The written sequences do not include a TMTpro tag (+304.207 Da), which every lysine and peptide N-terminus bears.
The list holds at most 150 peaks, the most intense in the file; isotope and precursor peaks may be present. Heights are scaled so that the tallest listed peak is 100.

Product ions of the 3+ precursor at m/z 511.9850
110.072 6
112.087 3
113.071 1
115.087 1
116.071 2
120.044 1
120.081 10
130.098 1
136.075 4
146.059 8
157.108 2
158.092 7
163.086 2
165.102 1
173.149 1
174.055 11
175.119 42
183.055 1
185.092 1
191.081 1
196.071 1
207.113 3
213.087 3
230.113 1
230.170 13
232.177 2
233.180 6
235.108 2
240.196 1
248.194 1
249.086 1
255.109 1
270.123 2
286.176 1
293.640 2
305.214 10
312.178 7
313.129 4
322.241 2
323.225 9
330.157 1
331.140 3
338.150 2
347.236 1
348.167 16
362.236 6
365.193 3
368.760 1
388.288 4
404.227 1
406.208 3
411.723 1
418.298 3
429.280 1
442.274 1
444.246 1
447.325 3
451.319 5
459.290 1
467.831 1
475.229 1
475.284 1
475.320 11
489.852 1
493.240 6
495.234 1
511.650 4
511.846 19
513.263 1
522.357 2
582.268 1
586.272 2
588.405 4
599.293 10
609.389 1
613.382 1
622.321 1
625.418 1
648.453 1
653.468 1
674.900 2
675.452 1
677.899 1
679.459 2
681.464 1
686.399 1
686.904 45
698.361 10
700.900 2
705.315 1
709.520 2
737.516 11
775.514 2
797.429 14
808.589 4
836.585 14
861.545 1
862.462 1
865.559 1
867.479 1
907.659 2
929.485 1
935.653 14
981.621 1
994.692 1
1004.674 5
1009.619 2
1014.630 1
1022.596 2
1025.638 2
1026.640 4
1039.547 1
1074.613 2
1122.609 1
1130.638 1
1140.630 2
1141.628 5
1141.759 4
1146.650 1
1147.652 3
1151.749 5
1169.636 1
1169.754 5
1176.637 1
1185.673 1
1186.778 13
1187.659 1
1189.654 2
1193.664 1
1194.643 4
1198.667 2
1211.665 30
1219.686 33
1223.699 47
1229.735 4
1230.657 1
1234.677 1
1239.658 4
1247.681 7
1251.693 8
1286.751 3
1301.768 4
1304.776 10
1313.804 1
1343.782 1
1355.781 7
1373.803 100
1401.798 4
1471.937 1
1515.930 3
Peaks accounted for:
112.09 → R-NH3 immonium
120.08 → F immonium
157.11 → y1-H2O
158.09 → y1-NH3
175.12 → y1
286.18 → int. VVS
305.21 → cleaved tag
348.17 → y2-NH3
365.19 → y2
495.23 → y3-NH3
582.27 → y4-NH3
599.29 → y4
698.36 → y5
709.52 → a1
737.52 → b1
797.43 → y6
808.59 → a2
836.59 → b2
907.66 → a3
935.65 → b3
1004.67 → b4-H2O
1141.76 → a5
1151.75 → b5-H2O
1169.75 → b5
Sequences that fit:
- KVVSFW(kyn)R 0.90
Modified residues: oxidation to kynurenine on W6 | Theoretical neutral mass: 1532.9324 Da | From protein: Epoxide hydrolase 1 (Ephx1, Q9D379) | Residues: 92-98 | Organism: Mus musculus | Precursor neutral mass: 1532.933 Da | Residues the ladder does not order: S4-F5

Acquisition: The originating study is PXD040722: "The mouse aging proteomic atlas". The sample is from Mus musculus. Cleaved with trypsin. MS instrument: Orbitrap Fusion Lumos.